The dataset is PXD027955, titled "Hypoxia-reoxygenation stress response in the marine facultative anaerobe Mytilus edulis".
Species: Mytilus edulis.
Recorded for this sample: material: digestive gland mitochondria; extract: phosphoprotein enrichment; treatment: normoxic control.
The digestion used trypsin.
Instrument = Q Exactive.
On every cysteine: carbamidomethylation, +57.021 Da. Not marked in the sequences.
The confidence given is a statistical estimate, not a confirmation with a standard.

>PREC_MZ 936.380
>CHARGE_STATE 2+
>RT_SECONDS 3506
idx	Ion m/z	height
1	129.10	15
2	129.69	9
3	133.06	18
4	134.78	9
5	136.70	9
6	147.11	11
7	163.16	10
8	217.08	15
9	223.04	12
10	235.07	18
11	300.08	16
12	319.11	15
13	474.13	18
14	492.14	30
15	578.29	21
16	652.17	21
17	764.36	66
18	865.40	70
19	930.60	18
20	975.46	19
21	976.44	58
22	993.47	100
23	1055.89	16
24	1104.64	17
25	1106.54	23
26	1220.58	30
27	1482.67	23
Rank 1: DCDTCNIQTGECSAIK (confidence 0.99)
Elemental formula: C71H118N22O31S3
Explained intensity: 75%
Protein's organism: Mytilus edulis
Annotation: y9+ 993.47 | y8+ 865.40 | y7+ 764.36 | y9-NH3+ 976.44 | b4+ 492.14 | y11+ 1220.58 | y10+ 1106.54 | y5+ 578.29 | b5+ 652.17 | y9-H2O+ 975.46 | b4-H2O+ 474.13 | internal DT 217.08 | internal CSA 319.11 | y1-H2O+ 129.10 | y1+ 147.11